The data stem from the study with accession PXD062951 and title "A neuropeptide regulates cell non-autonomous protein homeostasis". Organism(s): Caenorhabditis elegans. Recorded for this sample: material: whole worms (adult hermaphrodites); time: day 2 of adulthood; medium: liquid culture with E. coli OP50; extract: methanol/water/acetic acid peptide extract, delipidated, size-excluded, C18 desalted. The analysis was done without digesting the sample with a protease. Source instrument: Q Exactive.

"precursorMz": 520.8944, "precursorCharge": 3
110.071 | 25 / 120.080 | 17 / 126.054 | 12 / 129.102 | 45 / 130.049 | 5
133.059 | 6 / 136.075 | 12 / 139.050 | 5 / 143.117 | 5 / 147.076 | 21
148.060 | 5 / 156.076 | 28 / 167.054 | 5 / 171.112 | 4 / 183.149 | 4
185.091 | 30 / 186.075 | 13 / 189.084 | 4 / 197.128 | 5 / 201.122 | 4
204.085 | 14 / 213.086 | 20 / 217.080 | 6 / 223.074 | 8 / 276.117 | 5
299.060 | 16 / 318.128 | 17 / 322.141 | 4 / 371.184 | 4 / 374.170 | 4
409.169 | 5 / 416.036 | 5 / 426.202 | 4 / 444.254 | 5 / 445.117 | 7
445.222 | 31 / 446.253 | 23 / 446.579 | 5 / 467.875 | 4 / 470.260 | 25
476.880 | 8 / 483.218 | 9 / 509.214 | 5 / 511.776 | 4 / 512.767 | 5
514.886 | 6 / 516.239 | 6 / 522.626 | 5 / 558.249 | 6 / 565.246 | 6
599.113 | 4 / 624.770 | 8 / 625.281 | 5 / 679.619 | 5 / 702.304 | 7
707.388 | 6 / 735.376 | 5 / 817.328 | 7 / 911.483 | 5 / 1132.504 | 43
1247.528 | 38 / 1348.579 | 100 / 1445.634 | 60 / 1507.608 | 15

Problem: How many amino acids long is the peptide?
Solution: Peptide length = 14 residues.

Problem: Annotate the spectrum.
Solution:
| m/z | ion |
|---|---|
| 156.08 | y1 +H |
| 565.25 | y5 |
| 702.30 | y6 +H |
| 817.33 | y7 +D |
| 409.17 | y7²⁺ |
| 516.24 | y9²⁺ +TI |
| 1132.50 | y10 +T |
| 1247.53 | y11 +D |
| 1348.58 | y12 +T |
| 1445.63 | y13 +P |
| 213.09 | b2 +DP |
| 558.25 | y10-NH3²⁺ |
| 185.09 | a2 |
| 514.89 | p-H2O³⁺ |
| 189.08 | internal-TD-CO |
| 217.08 | internal-TD |
| 318.13 | internal-TDT |
| 110.07 | imm. H |

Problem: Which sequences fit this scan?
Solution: DPTDTTIDHTGHNH
Probability: 0.99

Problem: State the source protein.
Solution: Filaggrin-like (CELE_F40F8.5, H2L2A2), residues 200 to 213.

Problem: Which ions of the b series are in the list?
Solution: b2.

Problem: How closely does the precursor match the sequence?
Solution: The calculated m/z comes out at 520.8940, for an error of +0.8 ppm.